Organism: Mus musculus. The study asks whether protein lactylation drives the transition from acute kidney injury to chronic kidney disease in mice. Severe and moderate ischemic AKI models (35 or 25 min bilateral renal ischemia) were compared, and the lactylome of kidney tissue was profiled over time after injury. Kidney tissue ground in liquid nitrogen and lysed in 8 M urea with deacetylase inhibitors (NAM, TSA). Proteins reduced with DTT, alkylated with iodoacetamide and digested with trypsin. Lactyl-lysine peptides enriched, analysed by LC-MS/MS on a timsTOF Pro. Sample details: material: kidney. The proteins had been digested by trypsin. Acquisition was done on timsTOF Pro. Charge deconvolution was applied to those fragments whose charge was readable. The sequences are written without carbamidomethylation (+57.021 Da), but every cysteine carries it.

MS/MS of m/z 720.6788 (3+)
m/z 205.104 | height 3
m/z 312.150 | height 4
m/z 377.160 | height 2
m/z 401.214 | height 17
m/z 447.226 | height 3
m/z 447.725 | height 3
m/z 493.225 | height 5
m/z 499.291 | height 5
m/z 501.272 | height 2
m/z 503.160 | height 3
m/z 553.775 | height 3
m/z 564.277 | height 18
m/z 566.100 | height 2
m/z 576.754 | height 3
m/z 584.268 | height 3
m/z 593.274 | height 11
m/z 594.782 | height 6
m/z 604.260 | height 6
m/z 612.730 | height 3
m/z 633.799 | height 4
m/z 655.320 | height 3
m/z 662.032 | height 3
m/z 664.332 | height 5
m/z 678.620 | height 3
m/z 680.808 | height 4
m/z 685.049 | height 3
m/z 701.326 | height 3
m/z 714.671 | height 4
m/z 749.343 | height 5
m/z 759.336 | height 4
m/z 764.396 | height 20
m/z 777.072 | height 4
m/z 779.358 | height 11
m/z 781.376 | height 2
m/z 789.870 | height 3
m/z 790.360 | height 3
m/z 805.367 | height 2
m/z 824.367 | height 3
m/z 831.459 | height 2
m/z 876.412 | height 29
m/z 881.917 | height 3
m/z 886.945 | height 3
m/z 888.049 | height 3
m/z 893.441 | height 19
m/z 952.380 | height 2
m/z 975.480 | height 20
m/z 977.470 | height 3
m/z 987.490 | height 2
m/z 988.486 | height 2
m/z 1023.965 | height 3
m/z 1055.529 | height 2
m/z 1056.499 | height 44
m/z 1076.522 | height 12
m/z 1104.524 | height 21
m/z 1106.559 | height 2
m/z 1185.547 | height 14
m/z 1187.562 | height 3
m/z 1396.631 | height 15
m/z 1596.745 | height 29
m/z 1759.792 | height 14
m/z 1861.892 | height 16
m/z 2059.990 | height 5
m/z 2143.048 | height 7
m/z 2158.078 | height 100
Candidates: {"KTDGVYDPVEYEK[Lactyl]YPER": 0.90}
Chemical formula: C97H142N22O34
Mass error: +4.0 ppm
Intensity explained: 56%
Bonds covered: 10 of 16
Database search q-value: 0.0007
Organism: Mus musculus
Precursor neutral mass: 2159.015 Da
Order not fixed by the main ion series: K1-V5, P15-R17
Assignments:
m/z 205.104 | height 3 | id ?
m/z 312.150 | height 4 | id ?
m/z 377.160 | height 2 | id ?
m/z 401.214 | height 17 | id y3
m/z 447.226 | height 3 | id y6^2
m/z 447.725 | height 3 | id ?
m/z 493.225 | height 5 | id ?
m/z 499.291 | height 5 | id ?
m/z 501.272 | height 2 | id b5
m/z 503.160 | height 3 | id ?
m/z 553.775 | height 3 | id ?
m/z 564.277 | height 18 | id y4
m/z 566.100 | height 2 | id ?
m/z 576.754 | height 3 | id ?
m/z 584.268 | height 3 | id y8-H2O^2
m/z 593.274 | height 11 | id y8^2
m/z 594.782 | height 6 | id ?
m/z 604.260 | height 6 | id ?
m/z 612.730 | height 3 | id ?
m/z 633.799 | height 4 | id y9-H2O^2
m/z 655.320 | height 3 | id ?
m/z 662.032 | height 3 | id ?
m/z 664.332 | height 5 | id b6
m/z 678.620 | height 3 | id ?
m/z 680.808 | height 4 | id ?
m/z 685.049 | height 3 | id ?
m/z 701.326 | height 3 | id ?
m/z 714.671 | height 4 | id p-H2O^3
m/z 749.343 | height 5 | id ?
m/z 759.336 | height 4 | id ?
m/z 764.396 | height 20 | id y5
m/z 777.072 | height 4 | id ?
m/z 779.358 | height 11 | id b7
m/z 781.376 | height 2 | id ?
m/z 789.870 | height 3 | id b13-H2O^2
m/z 790.360 | height 3 | id b13-NH3^2
m/z 805.367 | height 2 | id ?
m/z 824.367 | height 3 | id ?
m/z 831.459 | height 2 | id ?
m/z 876.412 | height 29 | id b8
m/z 881.917 | height 3 | id ?
m/z 886.945 | height 3 | id ?
m/z 888.049 | height 3 | id ?
m/z 893.441 | height 19 | id y6
m/z 952.380 | height 2 | id ?
m/z 975.480 | height 20 | id b9
m/z 977.470 | height 3 | id ?
m/z 987.490 | height 2 | id ?
m/z 988.486 | height 2 | id ?
m/z 1023.965 | height 3 | id ?
m/z 1055.529 | height 2 | id ?
m/z 1056.499 | height 44 | id y7
m/z 1076.522 | height 12 | id a10
m/z 1104.524 | height 21 | id b10
m/z 1106.559 | height 2 | id ?
m/z 1185.547 | height 14 | id y8
m/z 1187.562 | height 3 | id ?
m/z 1396.631 | height 15 | id b12
m/z 1596.745 | height 29 | id b13
m/z 1759.792 | height 14 | id b14
m/z 1861.892 | height 16 | id ?
m/z 2059.990 | height 5 | id ?
m/z 2143.048 | height 7 | id ?
m/z 2158.078 | height 100 | id ?